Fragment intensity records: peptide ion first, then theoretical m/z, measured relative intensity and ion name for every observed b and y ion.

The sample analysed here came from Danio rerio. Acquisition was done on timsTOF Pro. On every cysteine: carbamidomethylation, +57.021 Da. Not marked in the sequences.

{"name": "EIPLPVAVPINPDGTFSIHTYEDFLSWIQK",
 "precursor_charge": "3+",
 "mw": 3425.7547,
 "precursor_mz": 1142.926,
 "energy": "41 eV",
 "peaks": [[1592.821, 21, "y28^2+"], [1487.753, 18, "y26^2+"], [1439.227, 16, "y25^2+"], [1429.700, 4, "y11"], [1389.692, 12, "y24^2+"], [1354.174, 17, "y23^2+"], [1328.652, 7, "y10"], [1304.640, 45, "y22^2+"], [1199.571, 10, "y20^2+"], [1165.589, 5, "y9"], [1142.550, 11, "y19^2+"], [1036.546, 18, "y8"], [1036.510, 27, "y17^2+"], [999.538, 5, "b19^2+"], [921.519, 11, "y7"], [840.425, 18, "y13^2+"], [819.497, 73, "b8"], [783.883, 20, "y12^2+"], [774.451, 19, "y6"], [720.429, 35, "b7"], [661.367, 5, "y5"], [649.392, 11, "b6"], [574.335, 25, "y4"], [550.324, 22, "b5"], [453.271, 71, "b4"], [388.255, 10, "y3"], [340.187, 100, "b3"], [275.171, 20, "y2"], [243.134, 43, "b2"]]}

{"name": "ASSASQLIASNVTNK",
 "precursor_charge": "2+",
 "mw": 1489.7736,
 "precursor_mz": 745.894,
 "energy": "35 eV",
 "peaks": [[1245.680, 5, "y12"], [1174.643, 5, "y11"], [1129.585, 10, "b12"], [1087.611, 11, "y10"], [959.552, 34, "y9"], [916.473, 20, "b10"], [846.468, 79, "y8"], [829.441, 17, "b9"], [758.404, 33, "b8"], [733.384, 100, "y7"], [662.347, 43, "y6"], [645.320, 45, "b7"], [575.315, 18, "y5"], [532.236, 54, "b6"], [461.272, 23, "y4"], [404.178, 22, "b5"], [362.203, 28, "y3"], [317.146, 5, "b4"], [261.156, 14, "y2"], [246.108, 19, "b3"]]}

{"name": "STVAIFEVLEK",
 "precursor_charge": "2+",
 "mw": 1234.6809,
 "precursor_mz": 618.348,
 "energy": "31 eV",
 "peaks": [[1148.656, 11, "y10"], [1047.609, 49, "y9"], [948.540, 11, "y8"], [877.503, 71, "y7"], [847.456, 35, "b8"], [764.419, 34, "y6"], [617.350, 45, "y5"], [488.308, 25, "y4"], [472.277, 35, "b5"], [389.239, 100, "y3"], [359.193, 77, "b4"], [288.155, 80, "b3"], [276.155, 51, "y2"]]}

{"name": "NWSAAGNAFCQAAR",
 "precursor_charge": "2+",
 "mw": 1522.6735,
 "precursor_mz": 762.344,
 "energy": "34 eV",
 "peaks": [[1223.559, 16, "y12"], [1136.527, 27, "y11"], [1065.489, 89, "y10"], [994.452, 60, "y9"], [937.431, 27, "y8"], [823.388, 44, "y7"], [772.337, 49, "b8"], [752.351, 83, "y6"], [701.300, 44, "b7"], [605.282, 100, "y5"], [587.257, 29, "b6"], [530.236, 49, "b5"], [459.199, 16, "b4"], [445.252, 25, "y4"], [388.162, 14, "b3"], [317.193, 41, "y3"], [301.130, 26, "b2"]]}

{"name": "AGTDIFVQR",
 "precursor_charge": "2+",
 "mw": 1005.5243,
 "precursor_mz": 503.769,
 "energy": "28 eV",
 "peaks": [[935.495, 16, "y8"], [878.473, 30, "y7"], [777.425, 85, "y6"], [662.398, 55, "y5"], [549.314, 47, "y4"], [402.246, 100, "y3"], [345.140, 33, "b4"], [303.178, 14, "y2"]]}

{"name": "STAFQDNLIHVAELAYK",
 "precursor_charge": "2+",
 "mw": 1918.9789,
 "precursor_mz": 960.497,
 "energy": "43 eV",
 "peaks": [[1513.801, 23, "y13"], [1426.696, 21, "b13"], [1385.742, 23, "y12"], [1226.616, 21, "b11"], [1156.672, 20, "y10"], [1043.588, 45, "y9"], [990.489, 42, "b9"], [930.504, 57, "y8"], [877.405, 22, "b8"], [793.445, 65, "y7"], [764.321, 42, "b7"], [694.377, 9, "y6"], [650.278, 22, "b6"], [623.340, 70, "y5"], [535.251, 41, "b5"], [494.297, 58, "y4"], [407.193, 41, "b4"], [381.213, 41, "y3"], [310.176, 100, "y2"], [260.124, 39, "b3"]]}